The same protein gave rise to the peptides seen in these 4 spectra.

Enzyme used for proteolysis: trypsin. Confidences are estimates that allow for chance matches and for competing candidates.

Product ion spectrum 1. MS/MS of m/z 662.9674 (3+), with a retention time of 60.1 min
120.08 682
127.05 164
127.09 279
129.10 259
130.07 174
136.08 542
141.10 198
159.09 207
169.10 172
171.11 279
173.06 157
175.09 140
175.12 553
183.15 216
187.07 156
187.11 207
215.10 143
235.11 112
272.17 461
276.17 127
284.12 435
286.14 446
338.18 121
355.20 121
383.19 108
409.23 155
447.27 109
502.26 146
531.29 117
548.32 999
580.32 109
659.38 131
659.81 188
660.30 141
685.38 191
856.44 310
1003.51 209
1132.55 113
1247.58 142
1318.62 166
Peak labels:
y1 175.12
y2 338.18
y4 548.32
y5 685.38
y7 856.44
y8 1003.51
y8(2+) 502.26
y9 1132.55
y10 1247.58
y11 1318.62
y11(2+) 659.81
b2 173.06
y4-17 531.29
int(PA-28) 141.10
int(PA) 169.10
int(VA) 171.11
int(AD) 187.07
int(DV-28) 187.11
int(DV) 215.10
int(PAD) 284.12
int(ADV) 286.14
int(PADV) 383.19
imm F 120.08
imm Y 136.08
Best match: GDNPADVADEFGNHPLYR - 0.99

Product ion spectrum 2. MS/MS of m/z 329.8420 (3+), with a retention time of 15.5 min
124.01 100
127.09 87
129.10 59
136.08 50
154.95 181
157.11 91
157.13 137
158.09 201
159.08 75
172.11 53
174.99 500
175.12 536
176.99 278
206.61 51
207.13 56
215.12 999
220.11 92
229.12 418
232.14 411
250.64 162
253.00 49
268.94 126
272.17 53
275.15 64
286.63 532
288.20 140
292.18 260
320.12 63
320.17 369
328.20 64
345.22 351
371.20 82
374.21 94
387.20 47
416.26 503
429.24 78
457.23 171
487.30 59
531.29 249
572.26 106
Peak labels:
y1 175.12
y2 232.14
y3 345.22
y4 416.26
y5 531.29
b2 320.17
b3 457.23
b3(2+) 229.12
b4 572.26
b4(2+) 286.63
y1-18 157.11
y1-17 158.09
y3-17 328.20
b3-18(2+) 220.11
a2 292.18
a3 429.24
imm Y 136.08
Best match: RYHDAIGR - 0.99

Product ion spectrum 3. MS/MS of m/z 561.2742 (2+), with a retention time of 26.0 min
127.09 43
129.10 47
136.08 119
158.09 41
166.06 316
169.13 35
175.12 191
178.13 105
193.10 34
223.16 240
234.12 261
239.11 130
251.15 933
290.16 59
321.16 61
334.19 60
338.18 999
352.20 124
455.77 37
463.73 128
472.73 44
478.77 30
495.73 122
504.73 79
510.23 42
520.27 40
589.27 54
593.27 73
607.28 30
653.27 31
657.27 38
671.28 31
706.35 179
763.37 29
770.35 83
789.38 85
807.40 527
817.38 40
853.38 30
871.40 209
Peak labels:
y1 175.12
y2 338.18
y4 510.23
y5 657.27
y6 770.35
y7 871.40
y8(2+) 504.73
b2 251.15
b3 352.20
y1-17 158.09
y2-17 321.16
y5-64 593.27
y6-64 706.35
y7-64 807.40
y8-64(2+) 472.73
y8-18(2+) 495.73
b3-18 334.19
a2 223.16
int(HT) 239.11
imm Y 136.08
Best match: LHTLM(ox)GDYR - 0.99

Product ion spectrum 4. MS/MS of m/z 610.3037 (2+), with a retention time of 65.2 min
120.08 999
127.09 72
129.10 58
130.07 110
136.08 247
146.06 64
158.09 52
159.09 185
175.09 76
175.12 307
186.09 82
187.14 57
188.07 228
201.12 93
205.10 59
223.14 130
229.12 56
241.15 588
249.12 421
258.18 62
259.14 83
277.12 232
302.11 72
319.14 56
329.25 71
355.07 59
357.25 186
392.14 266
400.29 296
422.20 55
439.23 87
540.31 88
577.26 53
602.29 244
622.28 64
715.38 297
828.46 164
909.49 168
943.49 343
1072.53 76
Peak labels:
y1 175.12
y3 439.23
y4 602.29
y5 715.38
y6 828.46
y7 943.49
y8 1072.53
b2 277.12
b3 392.14
y1-17 158.09
y2-17 259.14
y3-17 422.20
a2 249.12
int(DI-28) 201.12
int(DI) 229.12
imm F 120.08
imm Y 136.08
Best match: FEDILYYTR - 0.99

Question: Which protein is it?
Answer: Eukaryotic translation initiation factor 3 subunit L (PTSG_10220, F2UQN3, Salpingoeca rosetta).

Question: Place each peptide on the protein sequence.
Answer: GDNPADVADEFGNHPLYR (210-227), LHTLMGDYR (240-248), RYHDAIGR (288-295), FEDILYYTR (296-304).

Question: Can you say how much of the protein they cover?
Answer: Coverage by residue: 44 of 533 (8%).